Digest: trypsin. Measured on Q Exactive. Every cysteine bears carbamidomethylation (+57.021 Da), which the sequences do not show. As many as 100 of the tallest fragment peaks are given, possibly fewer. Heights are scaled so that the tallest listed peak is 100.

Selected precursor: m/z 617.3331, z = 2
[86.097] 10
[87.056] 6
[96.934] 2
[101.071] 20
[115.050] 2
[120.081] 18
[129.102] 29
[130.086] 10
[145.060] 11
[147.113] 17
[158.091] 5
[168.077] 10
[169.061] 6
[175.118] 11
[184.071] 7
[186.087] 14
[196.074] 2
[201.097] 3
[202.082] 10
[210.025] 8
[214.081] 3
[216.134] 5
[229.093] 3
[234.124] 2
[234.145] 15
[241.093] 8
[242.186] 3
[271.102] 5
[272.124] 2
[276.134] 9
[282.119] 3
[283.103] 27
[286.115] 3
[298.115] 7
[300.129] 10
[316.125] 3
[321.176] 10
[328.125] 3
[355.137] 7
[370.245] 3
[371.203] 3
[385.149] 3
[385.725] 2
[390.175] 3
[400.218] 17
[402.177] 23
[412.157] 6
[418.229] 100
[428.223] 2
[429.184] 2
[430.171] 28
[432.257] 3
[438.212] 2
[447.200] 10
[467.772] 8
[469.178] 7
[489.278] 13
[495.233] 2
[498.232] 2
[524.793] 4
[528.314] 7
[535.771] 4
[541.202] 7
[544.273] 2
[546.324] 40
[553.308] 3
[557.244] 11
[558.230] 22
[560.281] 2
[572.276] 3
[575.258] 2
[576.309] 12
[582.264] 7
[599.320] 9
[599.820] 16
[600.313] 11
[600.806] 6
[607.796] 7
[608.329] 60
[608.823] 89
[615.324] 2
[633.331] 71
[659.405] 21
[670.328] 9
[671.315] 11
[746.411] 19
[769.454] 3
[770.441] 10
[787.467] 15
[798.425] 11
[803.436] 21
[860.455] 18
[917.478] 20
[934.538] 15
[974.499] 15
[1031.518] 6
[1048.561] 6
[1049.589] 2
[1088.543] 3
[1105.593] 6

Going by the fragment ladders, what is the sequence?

The precursor ion at m/z 617.3331 carries charge 2+, so its neutral mass is 1232.652 Da.

Series: y; read from: C-terminus; start: water plus a proton (19.018):
y1 147.113: +128.095 = K
y2 234.145: +87.032 = S
y3 321.176: +87.031 = S
y4 418.229: +97.053 = P
y5 546.324: +128.095 = K
y6 659.405: +113.081 = L/I
y7 787.467: +128.062 = Q
y8 934.538: +147.071 = F
y10 1105.593: +171.055 = a mass that would fit G + N
Taking the last y ion from MH+ leaves 128.07 = Q

b series, N-terminal end first, starting from the mass of a proton (1.007):
b2 186.087: +185.080 = a mass that would fit A + N, or G + Q
b3 300.129: +114.042 = N
b4 447.200: +147.071 = F
b5 575.258: +128.058 = Q

b 186.087 plus y 1105.593 differs from the neutral mass plus two protons by 57.01 = G

matched_peptide = QGNFQIKPSSK; calculated_mass = 1232.651 Da. The ladders do not distinguish L from I.

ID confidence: 0.99
Ions assigned:
  418.23 y4
  608.82 parent-NH3^2
  608.33 parent-H2O^2
  546.32 y5
  129.10 y1-H2O
  430.17 b4-NH3
  283.10 b3-NH3
  558.23 b5-NH3
  659.41 y6
  101.07 a1
  120.08 imm. F
  400.22 y4-H2O
  147.11 y1
  787.47 y7
  234.15 y2
  934.54 y8
  186.09 b2
  798.43 b7-H2O
  671.32 b6-NH3
  557.24 b5-H2O
  168.08 b2-H2O
  447.20 b4
  130.09 y1-NH3
  300.13 b3
  770.44 y7-NH3
  86.10 imm. L/I
  321.18 y3
  670.33 b6-H2O
  276.13 internal FQ
  467.77 y8^2
  528.31 y5-H2O
  1105.59 y10
  169.06 b2-NH3
  87.06 imm. N
  216.13 y2-H2O
  158.09 a2
  524.79 y9^2
  535.77 b10-NH3^2
  390.18 internal NFQ
  242.19 internal IK
  370.25 internal QIK
  282.12 b3-H2O
  769.45 y7-H2O
  553.31 y10^2
  544.27 b10^2
  385.73 y7-NH3^2
  429.18 b4-H2O
  272.12 internal PSS
  575.26 b5